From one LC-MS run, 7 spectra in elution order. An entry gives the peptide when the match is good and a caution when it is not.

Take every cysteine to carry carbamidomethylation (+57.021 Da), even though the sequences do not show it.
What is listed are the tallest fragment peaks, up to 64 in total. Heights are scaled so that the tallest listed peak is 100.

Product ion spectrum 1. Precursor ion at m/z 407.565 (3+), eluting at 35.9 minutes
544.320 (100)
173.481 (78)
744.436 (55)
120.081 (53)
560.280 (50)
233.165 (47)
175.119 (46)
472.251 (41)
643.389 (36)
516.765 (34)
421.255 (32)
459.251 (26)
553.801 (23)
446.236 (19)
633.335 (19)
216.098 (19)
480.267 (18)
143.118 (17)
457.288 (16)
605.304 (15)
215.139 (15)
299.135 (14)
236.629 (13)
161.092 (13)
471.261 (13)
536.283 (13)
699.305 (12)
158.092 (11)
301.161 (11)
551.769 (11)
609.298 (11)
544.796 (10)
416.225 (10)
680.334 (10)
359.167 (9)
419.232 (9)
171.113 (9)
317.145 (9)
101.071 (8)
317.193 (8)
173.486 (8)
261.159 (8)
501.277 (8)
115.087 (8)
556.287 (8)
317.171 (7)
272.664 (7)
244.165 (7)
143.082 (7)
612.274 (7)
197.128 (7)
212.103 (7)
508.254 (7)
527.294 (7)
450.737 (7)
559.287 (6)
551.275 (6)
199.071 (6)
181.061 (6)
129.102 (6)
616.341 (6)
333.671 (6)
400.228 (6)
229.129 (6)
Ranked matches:
* IFSQTVSGRPK via the M+1 peak - 0.99
Formula: C54H90N16O16
Share of listed intensity explained: 43%
Source protein: Haloacid dehalogenase (CHLRE_06g278117v5, A0A2K3DNW2)
Location: 185-195
Stretches of unproven order: S3-Q4, G8-R9, P10-K11
Labelled peaks: 544.32 y5; 744.44 y7; 120.08 Imm-F; 233.17 a2; 643.39 y6; 553.80 y10 2+; 216.10 internal SQ; 480.27 y9 2+; 457.29 y4; 299.14 internal SQT-H2O; 471.26 y9-H2O 2+; 301.16 internal SGR; 544.80 y10-H2O 2+; 317.15 internal SQT; 101.07 Imm-Q; 261.16 b2; 272.66 y5 2+; 244.17 y2; 527.29 y5-NH3; 559.29 b5-H2O; 129.10 y1-H2O; 400.23 internal VSGR

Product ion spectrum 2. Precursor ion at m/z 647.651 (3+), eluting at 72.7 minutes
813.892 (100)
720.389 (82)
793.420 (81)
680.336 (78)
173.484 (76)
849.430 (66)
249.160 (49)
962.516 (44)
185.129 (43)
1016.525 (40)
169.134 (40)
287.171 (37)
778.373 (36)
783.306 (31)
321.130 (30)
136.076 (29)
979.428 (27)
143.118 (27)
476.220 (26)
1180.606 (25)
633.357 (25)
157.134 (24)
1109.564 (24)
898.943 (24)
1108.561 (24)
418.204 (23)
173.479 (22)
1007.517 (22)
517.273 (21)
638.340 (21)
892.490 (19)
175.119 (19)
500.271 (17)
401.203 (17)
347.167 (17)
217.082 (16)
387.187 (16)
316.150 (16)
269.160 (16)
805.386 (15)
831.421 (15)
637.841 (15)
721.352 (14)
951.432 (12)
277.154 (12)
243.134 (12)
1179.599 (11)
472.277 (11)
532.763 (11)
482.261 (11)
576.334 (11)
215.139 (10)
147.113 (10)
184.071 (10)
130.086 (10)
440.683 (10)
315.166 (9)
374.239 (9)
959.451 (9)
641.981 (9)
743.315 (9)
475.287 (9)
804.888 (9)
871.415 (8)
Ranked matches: none found

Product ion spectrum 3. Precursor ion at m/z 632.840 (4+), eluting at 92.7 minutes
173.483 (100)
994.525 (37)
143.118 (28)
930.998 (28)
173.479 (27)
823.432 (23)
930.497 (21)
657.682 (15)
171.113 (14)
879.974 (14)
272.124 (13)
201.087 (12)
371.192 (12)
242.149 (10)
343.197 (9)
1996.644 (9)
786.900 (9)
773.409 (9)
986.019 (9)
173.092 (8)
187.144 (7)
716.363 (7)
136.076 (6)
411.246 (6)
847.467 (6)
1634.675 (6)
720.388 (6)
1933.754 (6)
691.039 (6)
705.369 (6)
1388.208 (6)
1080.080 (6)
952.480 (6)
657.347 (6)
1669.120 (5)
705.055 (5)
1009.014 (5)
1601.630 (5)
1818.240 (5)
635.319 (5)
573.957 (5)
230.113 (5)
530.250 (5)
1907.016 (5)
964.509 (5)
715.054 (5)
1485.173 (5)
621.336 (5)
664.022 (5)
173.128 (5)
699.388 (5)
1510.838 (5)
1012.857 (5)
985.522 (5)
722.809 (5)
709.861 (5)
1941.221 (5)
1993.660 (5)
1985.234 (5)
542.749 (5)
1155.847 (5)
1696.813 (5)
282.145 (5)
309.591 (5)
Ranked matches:
* AVAEAVQTLTITRPDDWHLHVR - 0.90
Formula: C112H178N34O33
Share of listed intensity explained: 38%
Source protein: Dihydroorotase, mitochondrial (CHLRE_11g467550v5, A0A2K3D822)
Location: 43-64
Termini: one end was not made by the enzyme
Stretches of unproven order: A1-V2, A5-V6, T10-I11, T12-D16, W17-L19, H20-R22
Labelled peaks: 994.53 y16 2+; 143.12 a2; 931.00 y15 2+ isotope; 823.43 y13 2+; 930.50 y15 2+; 171.11 b2; 879.97 y14 2+; 272.12 internal AEA; 371.19 b4; 242.15 b3; 343.20 a4; 986.02 y16-NH3 2+; 716.36 y11 2+; 411.25 y3; 847.47 y6; 985.52 y16-H2O 2+

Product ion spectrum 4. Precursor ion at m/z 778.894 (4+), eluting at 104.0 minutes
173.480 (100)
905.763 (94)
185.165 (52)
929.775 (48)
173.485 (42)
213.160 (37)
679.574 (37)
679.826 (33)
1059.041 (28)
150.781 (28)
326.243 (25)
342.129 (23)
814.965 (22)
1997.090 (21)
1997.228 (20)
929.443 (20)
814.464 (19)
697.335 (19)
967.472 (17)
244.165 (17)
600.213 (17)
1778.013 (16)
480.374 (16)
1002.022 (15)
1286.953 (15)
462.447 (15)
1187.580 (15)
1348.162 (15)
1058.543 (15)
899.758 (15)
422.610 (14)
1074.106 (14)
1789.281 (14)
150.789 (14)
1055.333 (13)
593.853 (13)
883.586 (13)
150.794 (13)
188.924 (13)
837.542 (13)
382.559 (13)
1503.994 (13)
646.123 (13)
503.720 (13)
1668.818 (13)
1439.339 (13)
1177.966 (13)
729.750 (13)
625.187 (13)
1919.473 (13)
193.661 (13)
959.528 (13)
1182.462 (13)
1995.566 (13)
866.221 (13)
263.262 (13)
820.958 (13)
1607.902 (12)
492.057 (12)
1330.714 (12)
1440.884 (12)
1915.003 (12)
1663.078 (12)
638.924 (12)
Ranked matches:
* VIIAPEDEEGGDSGDYPLKAELLFAHTPK via the M+1 peak - 0.65
Labelled peaks: 905.76 y25 3+; 185.17 a2; 929.78 y26 3+ isotope; 213.16 b2; 1059.04 y20 2+ isotope; 326.24 b3; 342.13 internal PED; 814.97 y14 2+ isotope; 929.44 y26 3+; 814.46 y14 2+; 697.34 y26 4+; 244.17 y2; 600.21 internal PEDEE; 1187.58 y22 2+; 1058.54 y20 2+

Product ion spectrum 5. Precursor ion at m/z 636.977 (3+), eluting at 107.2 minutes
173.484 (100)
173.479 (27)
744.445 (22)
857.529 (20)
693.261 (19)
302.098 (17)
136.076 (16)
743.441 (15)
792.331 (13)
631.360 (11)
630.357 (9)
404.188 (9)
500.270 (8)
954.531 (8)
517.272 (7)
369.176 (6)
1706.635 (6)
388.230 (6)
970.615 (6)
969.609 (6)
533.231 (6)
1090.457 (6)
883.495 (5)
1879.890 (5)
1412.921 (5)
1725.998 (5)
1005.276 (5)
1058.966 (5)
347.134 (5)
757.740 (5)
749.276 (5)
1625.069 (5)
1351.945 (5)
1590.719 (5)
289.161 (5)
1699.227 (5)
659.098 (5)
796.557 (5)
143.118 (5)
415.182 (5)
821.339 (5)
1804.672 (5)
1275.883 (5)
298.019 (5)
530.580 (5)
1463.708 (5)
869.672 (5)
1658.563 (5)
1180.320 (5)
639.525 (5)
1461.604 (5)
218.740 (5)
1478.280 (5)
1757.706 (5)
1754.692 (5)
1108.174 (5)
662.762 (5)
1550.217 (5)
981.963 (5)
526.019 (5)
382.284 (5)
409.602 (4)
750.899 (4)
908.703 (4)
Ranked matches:
* LPYLPLADAYVCEN(deam)GGR - 0.90
Formula: C85H129N21O27S
Share of listed intensity explained: 16%
Source protein: Sucrose phosphatase-like domain-containing protein (CHLRE_09g396500v5, A0A2K3DD66)
Location: 77-93
Stretches of unproven order: L1-D8, G15-R17
Labelled peaks: 693.26 y6; 136.08 Imm-Y; 792.33 y7; 404.19 y4; 954.53 b9; 533.23 y5; 883.50 b8; 347.13 y6 2+; 289.16 y3

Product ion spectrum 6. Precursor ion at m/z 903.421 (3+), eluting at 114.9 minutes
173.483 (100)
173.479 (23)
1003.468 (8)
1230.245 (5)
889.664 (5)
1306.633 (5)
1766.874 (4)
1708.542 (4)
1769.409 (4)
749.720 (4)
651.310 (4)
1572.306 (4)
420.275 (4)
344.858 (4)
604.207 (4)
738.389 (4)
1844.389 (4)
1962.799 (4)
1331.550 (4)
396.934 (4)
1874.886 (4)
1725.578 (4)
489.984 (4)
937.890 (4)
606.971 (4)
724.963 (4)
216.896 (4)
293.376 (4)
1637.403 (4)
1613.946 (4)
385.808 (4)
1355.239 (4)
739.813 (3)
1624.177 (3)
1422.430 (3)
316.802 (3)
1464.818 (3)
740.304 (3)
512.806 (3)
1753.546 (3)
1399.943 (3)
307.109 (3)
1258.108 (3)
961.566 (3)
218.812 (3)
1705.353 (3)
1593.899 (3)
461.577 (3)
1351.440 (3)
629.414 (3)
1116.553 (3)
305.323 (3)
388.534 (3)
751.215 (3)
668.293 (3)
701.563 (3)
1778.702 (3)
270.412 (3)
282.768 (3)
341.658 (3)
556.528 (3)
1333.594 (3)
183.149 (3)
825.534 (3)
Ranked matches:
* QLDPQHCSNWPDLLADVVDEEAR via the M+1 peak - 0.60
Labelled peaks: 1003.47 y9; 739.81 b12 2+; 1116.55 y10

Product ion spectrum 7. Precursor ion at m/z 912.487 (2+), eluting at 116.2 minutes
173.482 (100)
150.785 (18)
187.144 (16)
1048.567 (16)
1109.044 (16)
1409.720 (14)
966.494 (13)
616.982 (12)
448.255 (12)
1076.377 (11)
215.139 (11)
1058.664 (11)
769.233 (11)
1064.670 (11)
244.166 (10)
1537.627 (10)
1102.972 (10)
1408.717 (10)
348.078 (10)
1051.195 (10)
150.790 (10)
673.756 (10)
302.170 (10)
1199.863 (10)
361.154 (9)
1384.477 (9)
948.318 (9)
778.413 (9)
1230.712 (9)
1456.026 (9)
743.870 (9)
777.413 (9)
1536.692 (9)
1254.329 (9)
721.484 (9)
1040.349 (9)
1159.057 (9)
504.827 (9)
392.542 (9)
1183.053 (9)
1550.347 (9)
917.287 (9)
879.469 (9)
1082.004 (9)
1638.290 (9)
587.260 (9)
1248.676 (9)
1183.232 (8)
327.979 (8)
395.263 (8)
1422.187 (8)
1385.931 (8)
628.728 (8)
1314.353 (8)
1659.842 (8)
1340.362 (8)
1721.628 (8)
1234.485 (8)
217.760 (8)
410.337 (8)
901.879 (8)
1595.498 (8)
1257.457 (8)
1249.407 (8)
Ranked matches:
* TLSLCSLGLTSLEGFPK via the M+1 peak - 0.90
Formula: C81H135N19O26S
Share of listed intensity explained: 17%
Source protein: Uncharacterized protein (CHLRE_08g363700v5, A0A2K3DGN7)
Location: 125-141
Stretches of unproven order: T1-L2, S6-L7, G8-T10, S11-E13, G14-F15, P16-K17
Labelled peaks: 187.14 a2; 1048.57 y10; 1409.72 y13 isotope; 448.26 y4; 215.14 b2; 244.17 y2; 1408.72 y13; 302.17 b3; 778.41 y7 isotope; 777.41 y7; 1248.68 y12

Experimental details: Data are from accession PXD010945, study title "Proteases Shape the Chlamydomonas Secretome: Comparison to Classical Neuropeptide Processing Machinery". The sample is from Chlamydomonas reinhardtii. Sample conditions: material: soluble secretome of mating gametes; extract: SDS-PAGE gel slice, tryptic digest. Enzyme used for proteolysis: trypsin. For these measurements the instrument was Orbitrap Fusion and fragmentation was done by HCD.